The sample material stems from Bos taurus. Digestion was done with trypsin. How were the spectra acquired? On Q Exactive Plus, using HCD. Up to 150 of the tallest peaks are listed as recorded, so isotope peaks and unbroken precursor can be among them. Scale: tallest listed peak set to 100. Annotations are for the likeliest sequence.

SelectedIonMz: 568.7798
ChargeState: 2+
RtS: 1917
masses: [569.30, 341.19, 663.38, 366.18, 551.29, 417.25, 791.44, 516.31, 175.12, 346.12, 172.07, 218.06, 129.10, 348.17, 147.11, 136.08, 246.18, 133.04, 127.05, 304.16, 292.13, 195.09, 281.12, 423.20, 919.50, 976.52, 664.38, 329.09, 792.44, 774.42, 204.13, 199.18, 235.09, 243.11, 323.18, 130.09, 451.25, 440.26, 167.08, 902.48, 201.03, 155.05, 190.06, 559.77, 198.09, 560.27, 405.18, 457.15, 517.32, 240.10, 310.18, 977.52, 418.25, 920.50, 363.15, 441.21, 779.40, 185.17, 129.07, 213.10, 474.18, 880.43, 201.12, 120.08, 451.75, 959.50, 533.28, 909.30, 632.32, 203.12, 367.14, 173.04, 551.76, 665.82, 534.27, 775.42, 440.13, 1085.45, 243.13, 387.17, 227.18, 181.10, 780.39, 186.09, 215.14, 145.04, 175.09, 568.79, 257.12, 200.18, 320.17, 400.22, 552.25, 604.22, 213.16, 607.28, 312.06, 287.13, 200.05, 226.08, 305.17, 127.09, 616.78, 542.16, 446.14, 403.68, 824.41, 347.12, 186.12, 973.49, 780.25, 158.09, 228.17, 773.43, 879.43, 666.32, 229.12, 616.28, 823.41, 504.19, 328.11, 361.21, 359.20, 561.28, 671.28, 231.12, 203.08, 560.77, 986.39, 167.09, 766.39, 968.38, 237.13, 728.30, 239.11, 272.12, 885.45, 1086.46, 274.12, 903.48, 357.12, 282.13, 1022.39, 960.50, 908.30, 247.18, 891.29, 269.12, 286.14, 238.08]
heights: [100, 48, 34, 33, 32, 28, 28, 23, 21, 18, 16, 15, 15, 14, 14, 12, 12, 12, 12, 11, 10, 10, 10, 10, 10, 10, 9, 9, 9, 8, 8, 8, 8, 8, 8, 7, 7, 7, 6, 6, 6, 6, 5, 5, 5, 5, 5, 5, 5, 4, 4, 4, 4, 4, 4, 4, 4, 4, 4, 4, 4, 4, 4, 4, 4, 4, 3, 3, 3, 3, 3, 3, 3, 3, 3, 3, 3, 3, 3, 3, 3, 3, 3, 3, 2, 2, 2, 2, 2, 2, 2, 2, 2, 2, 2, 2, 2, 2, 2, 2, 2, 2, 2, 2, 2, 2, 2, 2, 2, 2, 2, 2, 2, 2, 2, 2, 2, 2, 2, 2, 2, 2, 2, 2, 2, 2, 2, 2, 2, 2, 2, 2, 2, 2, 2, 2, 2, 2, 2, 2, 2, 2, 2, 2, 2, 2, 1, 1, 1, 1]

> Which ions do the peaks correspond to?
  663.38 y5
  417.25 y3
  791.44 y6
  516.31 y4
  175.12 y1
  346.12 b3
  218.06 b2
  133.04 a1
  304.16 y2
  919.50 y7
  976.52 y8
  664.38 y5 iso1
  329.09 b3-NH3
  792.44 y6 iso1
  774.42 y6-NH3
  451.25 y7-H2O^2+
  902.48 y7-NH3
  190.06 a2
  559.77 parent-H2O^2+
  560.27 parent-H2O^2+ iso1
  457.15 b4-NH3
  517.32 y4 iso1
  977.52 y8 iso1
  418.25 y3 iso1
  920.50 y7 iso1
  474.18 b4
  120.08 immonium F
  451.75 y7-H2O^2+ iso1
  959.50 y8-NH3
  775.42 y6-NH3 iso1
  400.22 y3-NH3
  604.22 b5-NH3
  287.13 y2-NH3
  200.05 b2-H2O
  347.12 b3 iso1
  158.09 y1-NH3
  773.43 y6-H2O
  328.11 b3-H2O
  560.77 parent-H2O^2+ iso2
  903.48 y7-NH3 iso1
  960.50 y8-NH3 iso1

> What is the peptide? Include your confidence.
C(cam)GQQFVLER 0.99

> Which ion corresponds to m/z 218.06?
Peak at m/z 218.06, assigned b2: the first 2 residues (CG), charge 1+.

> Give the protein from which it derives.
Beta-crystallin A3 (CRYBA1, P11843), residues 82 to 90.

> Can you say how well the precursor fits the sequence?
The m/z calculates to 568.7795, so the error is +0.5 ppm.